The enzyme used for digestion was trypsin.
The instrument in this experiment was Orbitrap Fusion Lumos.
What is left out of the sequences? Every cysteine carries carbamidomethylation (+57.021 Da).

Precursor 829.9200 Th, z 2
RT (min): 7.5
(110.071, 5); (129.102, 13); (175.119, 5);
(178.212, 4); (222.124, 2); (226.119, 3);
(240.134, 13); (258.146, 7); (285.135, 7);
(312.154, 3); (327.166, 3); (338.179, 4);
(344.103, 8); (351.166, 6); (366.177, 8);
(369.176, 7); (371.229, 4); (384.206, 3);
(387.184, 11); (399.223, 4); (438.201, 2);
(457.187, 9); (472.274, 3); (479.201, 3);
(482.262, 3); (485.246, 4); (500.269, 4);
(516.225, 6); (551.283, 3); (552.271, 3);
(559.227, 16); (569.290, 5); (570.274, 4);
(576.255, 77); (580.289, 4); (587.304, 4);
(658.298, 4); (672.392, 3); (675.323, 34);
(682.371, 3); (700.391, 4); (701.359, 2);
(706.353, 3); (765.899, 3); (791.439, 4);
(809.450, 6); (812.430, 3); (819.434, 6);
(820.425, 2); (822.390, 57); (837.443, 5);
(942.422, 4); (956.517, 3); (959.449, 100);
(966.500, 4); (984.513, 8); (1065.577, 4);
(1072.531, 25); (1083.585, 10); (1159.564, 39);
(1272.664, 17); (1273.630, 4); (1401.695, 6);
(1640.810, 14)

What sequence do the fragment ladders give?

The precursor is at m/z 829.9200, its charge is 2+, and its neutral mass is 1657.825 Da.

y series (read from the C-terminus; start 19.018, water plus a proton):
y1 175.119: +156.101 = R
y(n) 479.201: +304.082 = residues not identified by this step
y(n) 576.255: +97.054 = P
y(n) 675.323: +99.068 = V
y(n) 822.390: +147.067 = F
y(n) 959.449: +137.059 = H
y(n) 1072.531: +113.082 = L/I
y(n) 1159.564: +87.033 = S
y(n) 1272.664: +113.100 = L/I
y(n) 1401.695: +129.031 = E
End of the y ladder to MH+: 257.14 = perhaps E + K, or R + T (order unknown)

Reading from the N-terminal end, the b series starts at a proton (1.007):
b2 258.146: +257.139 = perhaps E + K, or R + T (order unknown)
b3 387.184: +129.038 = E
b4 500.269: +113.085 = L/I
b5 587.304: +87.035 = S
b6 700.391: +113.087 = L/I
b7 837.443: +137.052 = H
b8 984.513: +147.070 = F
b9 1083.585: +99.072 = V

Putting the steps together: <257.139>ELSLHFVP<304.082>R. This is not a full sequence. Read L as L or I.

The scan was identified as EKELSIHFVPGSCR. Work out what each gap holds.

The gap of 257.139 is EK, calculated 257.138.
The gap of 304.082 is GSC[Carbamidomethyl], calculated 304.084.
Whole peptide: calculated 1657.825 Da, measured 1657.825.

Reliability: high
Explained peaks:
Imm-H 110.07
y1 175.12
b2-H2O 240.13
b2 258.15
HF internal 285.14
SIH internal 338.18
b3-H2O 369.18
KEL internal 371.23
HFV internal 384.21
b3 387.18
a4 472.27
y4 479.20
b4-H2O 482.26
b4 500.27
y5-NH3 559.23
b5-H2O 569.29
b5-NH3 570.27
y5 576.26
y10²⁺ 580.29
b5 587.30
y6-NH3 658.30
a6 672.39
y6 675.32
b6-H2O 682.37
b6 700.39
y12²⁺ 701.36
a7 809.45
b7-H2O 819.43
b7-NH3 820.43
y7 822.39
b7 837.44
y8-NH3 942.42
a8 956.52
y8 959.45
b8-H2O 966.50
b8 984.51
b9-H2O 1065.58
y9 1072.53
b9 1083.59
y10 1159.56
y11 1272.66
y12 1401.70